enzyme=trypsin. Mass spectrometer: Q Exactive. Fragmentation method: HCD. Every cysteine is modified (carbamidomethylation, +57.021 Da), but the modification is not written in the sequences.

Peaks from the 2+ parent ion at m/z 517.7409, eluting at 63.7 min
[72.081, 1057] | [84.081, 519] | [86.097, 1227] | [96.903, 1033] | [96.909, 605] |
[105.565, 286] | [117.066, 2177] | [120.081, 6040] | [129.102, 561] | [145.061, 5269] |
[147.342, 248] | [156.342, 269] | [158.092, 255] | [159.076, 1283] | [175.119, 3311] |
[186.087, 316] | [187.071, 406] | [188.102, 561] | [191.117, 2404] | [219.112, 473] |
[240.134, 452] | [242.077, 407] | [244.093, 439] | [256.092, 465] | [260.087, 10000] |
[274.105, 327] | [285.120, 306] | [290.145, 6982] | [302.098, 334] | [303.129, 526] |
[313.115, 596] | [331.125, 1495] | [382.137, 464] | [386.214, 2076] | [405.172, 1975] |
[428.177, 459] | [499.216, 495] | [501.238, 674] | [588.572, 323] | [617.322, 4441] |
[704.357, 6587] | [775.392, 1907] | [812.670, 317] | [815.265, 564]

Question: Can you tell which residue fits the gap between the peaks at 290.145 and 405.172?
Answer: The observed gap, 115.027, agrees with the residue mass of aspartate (D), 115.027.

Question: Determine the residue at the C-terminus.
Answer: That is arginine (R).

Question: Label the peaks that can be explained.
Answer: 175.12 [y1 +R]; 290.15 [y2 +D]; 405.17 [y3 +D]; 617.32 [y5 +VL]; 704.36 [y6 +S]; 775.39 [y7 +A]; 145.06 [b2 +SG]; 260.09 [b3 +D]; 331.13 [b4 +A]; 158.09 [y1-NH3]; 242.08 [b3-H2O]; 313.12 [b4-H2O]; 499.22 [b6-H2O]; 117.07 [a2]; 303.13 [a4]; 159.08 [internal-AS]; 187.07 [internal-DA]; 244.09 [internal-GDA]; 256.09 [internal-DAS-H2O]; 274.11 [internal-DAS]; 72.08 [imm(V)]; 86.10 [imm(L/I)]

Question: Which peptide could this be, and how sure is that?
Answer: SGDASVLDDR
Estimated confidence: secure, 99%